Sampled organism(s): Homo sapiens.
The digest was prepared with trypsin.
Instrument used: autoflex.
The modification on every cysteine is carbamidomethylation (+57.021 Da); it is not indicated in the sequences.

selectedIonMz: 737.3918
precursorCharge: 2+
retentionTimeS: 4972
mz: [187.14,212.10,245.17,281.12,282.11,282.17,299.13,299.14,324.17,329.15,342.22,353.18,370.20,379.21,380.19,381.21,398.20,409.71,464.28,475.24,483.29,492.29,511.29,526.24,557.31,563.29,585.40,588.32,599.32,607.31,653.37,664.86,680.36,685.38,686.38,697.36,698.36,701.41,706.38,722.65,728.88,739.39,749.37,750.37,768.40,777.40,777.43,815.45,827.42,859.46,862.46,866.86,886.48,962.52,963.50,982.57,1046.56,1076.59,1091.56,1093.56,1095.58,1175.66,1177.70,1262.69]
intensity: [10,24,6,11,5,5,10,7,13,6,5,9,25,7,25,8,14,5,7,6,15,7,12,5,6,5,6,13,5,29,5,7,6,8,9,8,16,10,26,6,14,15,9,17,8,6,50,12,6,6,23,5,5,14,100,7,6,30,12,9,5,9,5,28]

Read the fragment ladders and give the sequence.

From precursor m/z 737.3918 and charge 2+, the neutral mass comes to 1472.769 Da.

y series, C-terminal end first, starting from the mass of water plus a proton (19.018):
y? 379.21: +360.19 = an unread stretch
y? 492.29: +113.08 = L/I
y? 607.31: +115.02 = D
y? 706.38: +99.07 = V
y? 777.43: +71.05 = A
y? 963.50: +186.07 = W
y? 1076.59: +113.09 = L/I
y? 1175.66: +99.07 = V
y? 1262.69: +87.03 = S
MH+ minus the last y ion: 211.09 = perhaps N + P (order unknown)

The b ions, taken from the N-terminus, build up from a proton (1.007):
b2 212.10: +211.09 = perhaps N + P (order unknown)
b3 299.13: +87.03 = S
b4 398.20: +99.07 = V
b5 511.29: +113.09 = L/I
b6 697.36: +186.07 = W
b7 768.40: +71.04 = A
b? 1095.58: +327.18 = an unread stretch
Last b -> MH+ - H2O (whole peptide): 360.19 = an unread stretch

Partial sequence: <gap 211.09>SVLWAVDL<gap 360.19>. I and L are not distinguished.

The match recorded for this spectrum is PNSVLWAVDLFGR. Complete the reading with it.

PN accounts for the 211.09 gap (calc. 211.096).
FGR accounts for the 360.19 gap (calc. 360.191).
Peptide mass: 1472.778 Da (calculated).

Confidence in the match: 99%
Labelled peaks: y3+ +FGR at 379.21, y4+ +L at 492.29, y5+ +D at 607.31, y6+ +V at 706.38, y7+ +A at 777.43, y8+ +W at 963.50, y9+ +L at 1076.59, y10+ +V at 1175.66, y10++ at 588.32, y11+ +S at 1262.69, b2+ +PN at 212.10, b3+ +S at 299.13, b4+ +V at 398.20, b5+ +L at 511.29, b6+ +W at 697.36, b7+ +A at 768.40, b10+ +VDL at 1095.58, y12-NH3++ at 680.36, b3-H2O+ at 281.12, b3-NH3+ at 282.11, b4-H2O+ at 380.19, a5+ at 483.29, parent-NH3++ at 728.88
Probably mixed in: LGLVEFNILWNR [z=2] - y3+ at 475.24, y5+ at 701.41, y6+ at 815.45, y7+ at 962.52, y8+ at 1091.56